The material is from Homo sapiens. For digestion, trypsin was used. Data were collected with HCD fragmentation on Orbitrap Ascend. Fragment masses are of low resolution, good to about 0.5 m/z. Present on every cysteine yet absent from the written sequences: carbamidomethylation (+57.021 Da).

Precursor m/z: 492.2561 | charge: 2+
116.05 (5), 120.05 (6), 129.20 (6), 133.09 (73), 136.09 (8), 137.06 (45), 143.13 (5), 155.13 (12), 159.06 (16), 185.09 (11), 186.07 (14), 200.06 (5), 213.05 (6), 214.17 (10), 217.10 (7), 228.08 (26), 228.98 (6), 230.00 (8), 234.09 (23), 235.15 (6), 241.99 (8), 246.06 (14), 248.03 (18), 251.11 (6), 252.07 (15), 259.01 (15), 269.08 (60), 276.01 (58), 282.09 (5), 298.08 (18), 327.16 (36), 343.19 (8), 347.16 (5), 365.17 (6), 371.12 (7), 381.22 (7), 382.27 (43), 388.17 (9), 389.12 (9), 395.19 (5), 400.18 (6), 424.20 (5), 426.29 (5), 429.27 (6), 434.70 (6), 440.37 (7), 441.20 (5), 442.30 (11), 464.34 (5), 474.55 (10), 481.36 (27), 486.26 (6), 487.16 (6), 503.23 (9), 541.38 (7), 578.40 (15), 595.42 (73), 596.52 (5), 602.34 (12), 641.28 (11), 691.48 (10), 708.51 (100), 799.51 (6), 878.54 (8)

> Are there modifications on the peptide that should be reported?
Yes. To report: a heavy SILAC label on K8.

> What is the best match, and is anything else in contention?
- DCLNVLNK(+8) 0.99

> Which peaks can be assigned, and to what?
137.06 is y1-H2O, 155.13 is y1, 248.03 is a2, 251.11 is y2-H2O, 252.07 is y2-NH3, 269.08 is y2, 276.01 is b2, 365.17 is y3-NH3, 371.12 is b3-H2O, 382.27 is y3, 389.12 is b3, 464.34 is y4-NH3, 481.36 is y4, 486.26 is b4-NH3, 503.23 is b4, 578.40 is y5-NH3, 595.42 is y5, 596.52 is y5 isotope, 602.34 is b5, 691.48 is y6-NH3, 708.51 is y6